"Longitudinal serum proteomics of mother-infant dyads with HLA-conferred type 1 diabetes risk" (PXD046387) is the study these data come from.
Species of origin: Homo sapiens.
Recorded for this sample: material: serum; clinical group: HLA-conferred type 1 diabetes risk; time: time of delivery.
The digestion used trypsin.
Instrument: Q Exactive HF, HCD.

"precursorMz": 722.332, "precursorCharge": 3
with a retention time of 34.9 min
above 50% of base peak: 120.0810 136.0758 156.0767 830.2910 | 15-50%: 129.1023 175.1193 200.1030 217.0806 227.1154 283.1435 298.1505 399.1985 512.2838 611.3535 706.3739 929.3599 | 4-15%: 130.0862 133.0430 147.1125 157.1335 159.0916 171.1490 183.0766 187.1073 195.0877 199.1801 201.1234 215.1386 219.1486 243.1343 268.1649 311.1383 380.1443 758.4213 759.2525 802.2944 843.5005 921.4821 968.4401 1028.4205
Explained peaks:
- y1 +H, 156.08
- y2 +A, 227.12
- y3 +A, 298.15
- y4 +T, 399.20
- y4++, 200.10
- y5 +L, 512.28
- y6 +V, 611.35
- y7 +F, 758.42
- y8 +Y, 921.48
- b2 +GH, 195.09
- b7, 759.25
- b8 +A, 830.29
- b9 +V, 929.36
- b10 +V, 1028.42
- a8, 802.29
- VS internal, 187.11
- LT internal, 215.14
- ES internal, 217.08
- YF-CO internal, 283.14
- YF internal, 311.14
- SEY internal, 380.14
- imm F, 120.08
- imm C(cam), 133.04
- imm Y, 136.08
Possible peptides:
- GHESC(+57.02)MGAVVSEYFVLTAAH: 99%
Modifications: carbamidomethylation on C5
Chemical formula: C94H141N25O30S2
Calculated monoisotopic mass: 2163.9718 Da
Cleavages seen: 13 of 19
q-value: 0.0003
Protein's organism: Homo sapiens